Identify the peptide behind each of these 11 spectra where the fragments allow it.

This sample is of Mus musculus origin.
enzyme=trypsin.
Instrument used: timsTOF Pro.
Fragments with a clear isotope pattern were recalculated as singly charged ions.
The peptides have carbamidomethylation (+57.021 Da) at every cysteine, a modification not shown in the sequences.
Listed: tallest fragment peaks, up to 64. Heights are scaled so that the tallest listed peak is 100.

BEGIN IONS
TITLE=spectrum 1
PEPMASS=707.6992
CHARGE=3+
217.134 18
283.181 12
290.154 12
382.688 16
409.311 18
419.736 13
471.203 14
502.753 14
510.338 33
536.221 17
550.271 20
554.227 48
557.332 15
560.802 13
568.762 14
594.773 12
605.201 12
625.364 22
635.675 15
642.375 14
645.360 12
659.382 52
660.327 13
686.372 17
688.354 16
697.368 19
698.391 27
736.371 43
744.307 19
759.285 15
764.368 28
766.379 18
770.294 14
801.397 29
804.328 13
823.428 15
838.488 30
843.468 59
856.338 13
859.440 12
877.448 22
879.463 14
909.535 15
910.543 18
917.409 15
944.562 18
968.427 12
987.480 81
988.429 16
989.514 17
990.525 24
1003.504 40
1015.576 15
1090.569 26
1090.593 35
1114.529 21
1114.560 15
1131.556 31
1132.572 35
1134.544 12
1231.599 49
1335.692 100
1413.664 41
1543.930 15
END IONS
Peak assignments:
m/z 510.338: y4
m/z 625.364: y5
m/z 843.468: y7
m/z 1003.504: y8
m/z 1131.556: y9
m/z 554.227: b4
m/z 764.368: b6
m/z 382.688: b6(2+)
m/z 877.448: b7
m/z 1114.529: y9-17
m/z 536.221: b4-18
m/z 859.440: b7-18
m/z 736.371: a6
m/z 659.382: int PTHPLL
Best candidate: W(+31.99)PTHPLLIQCFADHILK
Est. probability: 85%
Elemental formula: C99H149N25O25S
Explained intensity: 30%
Protein: Ferrochelatase, mitochondrial (Fech, P22315)
Order not fixed by the main ion series: W1-H4, P5-L6, F11-A12, H14-K17

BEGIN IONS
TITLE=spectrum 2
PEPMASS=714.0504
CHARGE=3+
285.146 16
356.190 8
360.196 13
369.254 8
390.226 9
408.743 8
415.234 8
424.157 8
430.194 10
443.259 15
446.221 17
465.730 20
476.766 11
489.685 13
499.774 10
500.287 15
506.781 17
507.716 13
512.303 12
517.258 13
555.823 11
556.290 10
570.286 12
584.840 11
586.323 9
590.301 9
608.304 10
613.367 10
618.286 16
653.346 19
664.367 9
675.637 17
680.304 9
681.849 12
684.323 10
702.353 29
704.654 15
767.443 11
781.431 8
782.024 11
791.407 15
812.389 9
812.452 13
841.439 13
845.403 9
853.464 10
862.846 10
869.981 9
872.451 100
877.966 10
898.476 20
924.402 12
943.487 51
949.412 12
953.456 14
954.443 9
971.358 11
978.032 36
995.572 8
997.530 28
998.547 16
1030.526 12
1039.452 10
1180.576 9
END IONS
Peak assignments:
m/z 446.221: y4
m/z 517.258: y5
m/z 702.353: y7
m/z 872.451: y9
m/z 943.487: y10
m/z 1030.526: y11
m/z 978.032: y20(2+)
m/z 898.476: b9
m/z 997.530: b10
m/z 555.823: b11(2+)
m/z 812.452: b17(2+)
m/z 570.286: y6-18
m/z 684.323: y7-18
m/z 500.287: int PFVGV
Best candidate: GQPSKPFVGVLSAGINAASPN(+0.98)K
Est. probability: 85%
Elemental formula: C95H154N26O30
Explained intensity: 39%
Protein: Maltose/maltodextrin-binding periplasmic protein (malE, P0AEX9)
Order not fixed by the main ion series: G1-Q2, P3-G9, G14-I15, N16-A17, S19-K22

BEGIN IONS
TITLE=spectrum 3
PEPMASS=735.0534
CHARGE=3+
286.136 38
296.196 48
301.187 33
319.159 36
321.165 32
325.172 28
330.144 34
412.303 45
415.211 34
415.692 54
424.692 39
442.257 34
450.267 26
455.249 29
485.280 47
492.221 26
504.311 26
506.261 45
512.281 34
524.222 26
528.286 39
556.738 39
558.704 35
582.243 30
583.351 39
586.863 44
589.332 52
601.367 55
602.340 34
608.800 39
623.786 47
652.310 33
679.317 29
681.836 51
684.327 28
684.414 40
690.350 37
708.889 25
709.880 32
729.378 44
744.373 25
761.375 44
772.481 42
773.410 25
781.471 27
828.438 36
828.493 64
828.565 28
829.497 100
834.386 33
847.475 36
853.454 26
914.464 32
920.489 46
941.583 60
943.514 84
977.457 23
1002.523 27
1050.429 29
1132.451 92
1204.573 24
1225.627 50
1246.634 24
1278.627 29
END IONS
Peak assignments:
m/z 504.311: y4
m/z 601.367: y5
m/z 301.187: y5(2+)
m/z 828.493: y8
m/z 941.583: y9
m/z 761.375: b6
m/z 424.692: b7(2+)
m/z 977.457: b8
m/z 330.144: b3-18
m/z 415.692: b7-18(2+)
m/z 1132.451: b10-17
m/z 679.317: b12-18(2+)
m/z 729.378: prec-17(3+)
m/z 286.136: int N(+0.98)GI
Best candidate: M(+15.99)TVYLHSEN(+0.98)GILGLGPFPLK
Est. probability: 50%

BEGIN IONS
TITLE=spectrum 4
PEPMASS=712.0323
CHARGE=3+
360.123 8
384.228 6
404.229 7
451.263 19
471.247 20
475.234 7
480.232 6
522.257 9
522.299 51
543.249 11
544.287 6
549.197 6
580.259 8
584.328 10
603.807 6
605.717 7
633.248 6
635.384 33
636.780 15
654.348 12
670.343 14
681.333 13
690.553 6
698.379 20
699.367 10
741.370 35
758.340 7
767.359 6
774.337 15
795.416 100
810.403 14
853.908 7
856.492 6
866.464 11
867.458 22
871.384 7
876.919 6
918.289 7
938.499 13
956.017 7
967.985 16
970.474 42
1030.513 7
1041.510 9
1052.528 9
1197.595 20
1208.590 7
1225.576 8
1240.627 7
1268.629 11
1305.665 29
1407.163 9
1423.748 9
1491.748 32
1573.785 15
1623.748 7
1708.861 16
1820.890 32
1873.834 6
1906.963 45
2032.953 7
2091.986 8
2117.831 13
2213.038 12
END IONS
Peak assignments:
m/z 451.263: y3
m/z 522.299: y4
m/z 635.384: y5
m/z 795.416: y6
m/z 866.464: y7
m/z 1052.528: y9
m/z 1573.785: y14
m/z 1906.963: y17
m/z 698.379: b6
m/z 1197.595: b11
m/z 1268.629: b12
m/z 670.343: b13(2+)
m/z 544.287: b5-17
m/z 471.247: int PHVH
m/z 584.328: int PHVHL
Best candidate: LNPHVHLVGDDAACIAYIR
Est. probability: 99%
Elemental formula: C94H148N28O27S
Explained intensity: 40%
Protein: Calcium/calmodulin-dependent protein kinase type II subunit delta (Camk2d, Q6PHZ2)
Order not fixed by the main ion series: L1-N2, P3-V5, L7-D10, Y17-R19

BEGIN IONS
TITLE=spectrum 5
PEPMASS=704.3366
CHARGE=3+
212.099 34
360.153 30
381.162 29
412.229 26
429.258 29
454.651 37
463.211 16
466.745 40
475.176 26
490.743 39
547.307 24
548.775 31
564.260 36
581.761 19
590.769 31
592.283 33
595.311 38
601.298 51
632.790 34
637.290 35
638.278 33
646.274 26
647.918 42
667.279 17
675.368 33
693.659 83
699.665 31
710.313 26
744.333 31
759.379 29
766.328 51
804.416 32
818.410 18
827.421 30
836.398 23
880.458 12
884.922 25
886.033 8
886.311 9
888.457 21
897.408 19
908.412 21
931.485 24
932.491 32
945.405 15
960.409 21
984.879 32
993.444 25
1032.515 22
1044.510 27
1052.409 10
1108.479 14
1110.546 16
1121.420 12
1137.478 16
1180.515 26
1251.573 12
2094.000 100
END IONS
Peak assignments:
m/z 547.307: y5
m/z 675.368: y6
m/z 931.485: y8
m/z 1032.515: y9
m/z 908.412: b8
m/z 1180.515: b11
m/z 590.769: b11(2+)
m/z 581.761: b11-18(2+)
m/z 646.274: b12-17(2+)
m/z 710.313: b13-17(2+)
Best candidate: SEQPHSELGNTQQQTELGK
Est. probability: 75%

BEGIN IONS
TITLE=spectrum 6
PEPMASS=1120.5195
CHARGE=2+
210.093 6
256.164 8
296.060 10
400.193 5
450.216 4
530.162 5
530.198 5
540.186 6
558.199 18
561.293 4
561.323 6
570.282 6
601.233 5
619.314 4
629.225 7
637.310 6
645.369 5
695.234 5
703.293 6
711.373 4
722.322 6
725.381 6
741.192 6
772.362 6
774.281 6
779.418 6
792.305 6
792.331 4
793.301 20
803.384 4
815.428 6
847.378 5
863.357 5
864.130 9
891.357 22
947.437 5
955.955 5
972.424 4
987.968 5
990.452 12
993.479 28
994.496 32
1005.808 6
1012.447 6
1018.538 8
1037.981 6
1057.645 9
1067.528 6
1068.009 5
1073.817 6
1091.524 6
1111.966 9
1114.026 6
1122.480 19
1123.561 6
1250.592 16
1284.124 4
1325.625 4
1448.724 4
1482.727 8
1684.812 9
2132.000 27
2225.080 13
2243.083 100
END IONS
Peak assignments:
m/z 561.323: y5
m/z 993.479: y9
m/z 1250.592: y11
m/z 1448.724: y13
m/z 558.199: b6
m/z 629.225: b7
m/z 792.305: b8
m/z 891.357: b9
m/z 990.452: b10
m/z 540.186: b6-18
m/z 774.281: b8-18
m/z 972.424: b10-18
m/z 530.198: a6
Best candidate: D(-18.01)GSCGVAYVVQEPGDYEVSVK
Est. probability: 20%
Alternative assignments: DGS(-18.01)CGVAYVVQEPGDYEVSVK [20%]

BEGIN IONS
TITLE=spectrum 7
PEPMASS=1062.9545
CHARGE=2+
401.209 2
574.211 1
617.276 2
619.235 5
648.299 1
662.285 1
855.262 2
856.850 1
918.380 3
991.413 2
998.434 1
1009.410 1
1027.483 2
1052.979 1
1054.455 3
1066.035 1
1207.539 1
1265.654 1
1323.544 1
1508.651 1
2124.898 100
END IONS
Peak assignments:
m/z 401.209: y3
m/z 1207.539: y9
m/z 619.235: b5
m/z 918.380: b8
m/z 1054.455: prec-17(2+)
m/z 2124.898: prec
Best candidate: (+26.02)-ENYGELADCCTKQEPER
Est. probability: 25%

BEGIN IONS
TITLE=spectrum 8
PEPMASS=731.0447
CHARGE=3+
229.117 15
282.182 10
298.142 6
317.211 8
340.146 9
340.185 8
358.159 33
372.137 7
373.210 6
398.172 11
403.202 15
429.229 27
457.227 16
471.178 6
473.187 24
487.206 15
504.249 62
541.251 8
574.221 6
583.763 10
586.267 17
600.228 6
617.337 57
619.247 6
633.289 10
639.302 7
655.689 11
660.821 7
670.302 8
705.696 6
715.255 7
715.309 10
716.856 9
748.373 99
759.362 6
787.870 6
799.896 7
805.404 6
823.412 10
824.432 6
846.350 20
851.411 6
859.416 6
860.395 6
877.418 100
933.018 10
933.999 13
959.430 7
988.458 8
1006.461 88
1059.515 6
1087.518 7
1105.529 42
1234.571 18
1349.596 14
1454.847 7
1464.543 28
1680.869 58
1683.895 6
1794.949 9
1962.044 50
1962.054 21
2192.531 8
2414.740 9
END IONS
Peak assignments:
m/z 229.117: b2
m/z 358.159: b3
m/z 457.227: b4
m/z 586.267: b5
m/z 715.309: b6
m/z 846.350: b7
m/z 959.430: b8
m/z 340.146: b3-18
m/z 429.229: a4
Best candidate: IDEVEEMLTNNRIWRNR as its M+3 isotope
Est. probability: 80%

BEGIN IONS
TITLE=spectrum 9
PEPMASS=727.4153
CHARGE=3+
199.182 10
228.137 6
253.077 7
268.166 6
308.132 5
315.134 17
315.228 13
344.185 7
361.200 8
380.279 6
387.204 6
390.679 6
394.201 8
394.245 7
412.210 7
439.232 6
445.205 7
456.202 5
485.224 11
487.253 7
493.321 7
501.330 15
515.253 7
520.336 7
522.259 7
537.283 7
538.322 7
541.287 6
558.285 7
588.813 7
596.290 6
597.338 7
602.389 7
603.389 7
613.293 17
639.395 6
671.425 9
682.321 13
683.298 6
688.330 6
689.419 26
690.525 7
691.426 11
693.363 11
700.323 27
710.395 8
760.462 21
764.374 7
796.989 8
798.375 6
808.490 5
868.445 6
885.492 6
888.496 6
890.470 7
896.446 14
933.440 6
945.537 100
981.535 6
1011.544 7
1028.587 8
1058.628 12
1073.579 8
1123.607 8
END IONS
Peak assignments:
m/z 501.330: y4
m/z 602.389: y5
m/z 689.419: y6
m/z 760.462: y7
m/z 945.537: y10
m/z 1058.628: y11
m/z 315.134: b3
m/z 613.293: b6
m/z 700.323: b7
m/z 896.446: b9
m/z 682.321: b7-18
m/z 683.298: b7-17
Best candidate: N(+0.98)AQVAQSPVLLLGGAASTLLQK
Est. probability: 75%
Alternative assignments: NAQ(+0.98)VAQSPVLLLGGAASTLLQK [10%]
Protein: 2-hydroxyacyl-CoA lyase 2 (Ilvbl, Q8BU33)

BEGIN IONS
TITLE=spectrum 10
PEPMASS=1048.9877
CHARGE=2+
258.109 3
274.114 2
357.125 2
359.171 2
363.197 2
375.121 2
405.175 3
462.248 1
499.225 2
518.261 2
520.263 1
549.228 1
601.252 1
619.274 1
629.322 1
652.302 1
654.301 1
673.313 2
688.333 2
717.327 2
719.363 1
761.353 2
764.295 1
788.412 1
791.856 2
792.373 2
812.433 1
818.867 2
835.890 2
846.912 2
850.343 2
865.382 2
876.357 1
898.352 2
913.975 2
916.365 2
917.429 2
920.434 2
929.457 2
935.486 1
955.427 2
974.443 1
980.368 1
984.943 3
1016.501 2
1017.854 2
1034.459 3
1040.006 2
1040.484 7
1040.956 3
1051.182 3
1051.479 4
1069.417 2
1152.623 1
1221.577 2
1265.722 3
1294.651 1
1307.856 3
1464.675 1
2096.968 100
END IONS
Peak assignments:
m/z 462.248: y4
m/z 1221.577: y9
m/z 1464.675: y12
m/z 846.912: y14(2+)
m/z 920.434: y15(2+)
m/z 258.109: b2
m/z 405.175: b3
m/z 518.261: b4
m/z 876.357: b8
m/z 717.327: b12(2+)
m/z 917.429: y7-17
m/z 1040.484: prec-17(2+)
m/z 2096.968: prec
Best candidate: EQFLDGDAWTNRW(+15.99)VESK
Est. probability: 25%
Alternative assignments: EQFLDGDAW(+15.99)TNRWVESK [5%]

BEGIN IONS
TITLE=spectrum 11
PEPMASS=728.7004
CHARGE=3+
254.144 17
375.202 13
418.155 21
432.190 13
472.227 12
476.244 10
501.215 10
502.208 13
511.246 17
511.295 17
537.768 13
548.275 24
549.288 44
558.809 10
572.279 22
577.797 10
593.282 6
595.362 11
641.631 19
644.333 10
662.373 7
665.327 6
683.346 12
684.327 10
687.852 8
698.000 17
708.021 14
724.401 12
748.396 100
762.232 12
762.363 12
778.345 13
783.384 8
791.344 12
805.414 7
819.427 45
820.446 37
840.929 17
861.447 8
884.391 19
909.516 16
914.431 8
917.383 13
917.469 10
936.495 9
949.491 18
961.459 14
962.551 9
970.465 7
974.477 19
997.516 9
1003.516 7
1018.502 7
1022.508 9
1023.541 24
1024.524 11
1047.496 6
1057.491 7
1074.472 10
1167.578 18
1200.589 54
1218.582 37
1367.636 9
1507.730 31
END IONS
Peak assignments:
m/z 548.275: y4
m/z 748.396: y6
m/z 819.427: y7
m/z 1023.541: y9
m/z 1167.578: y11
m/z 511.295: b4
m/z 537.768: b11(2+)
m/z 1218.582: b13
m/z 683.346: b14(2+)
m/z 762.363: b16(2+)
m/z 644.333: y5-17
m/z 949.491: y8-17
m/z 970.465: y19-18(2+)
m/z 572.279: b12-18(2+)
m/z 1200.589: b13-18
Best candidate: LIFHSFGGGTGSGFASLLMER
Est. probability: 90%
Elemental formula: C99H150N26O28S
Explained intensity: 39%
Protein: Tubulin alpha-3 chain (Tuba3a, P05214)
Order not fixed by the main ion series: L1-H4, S5-T10, L18-R21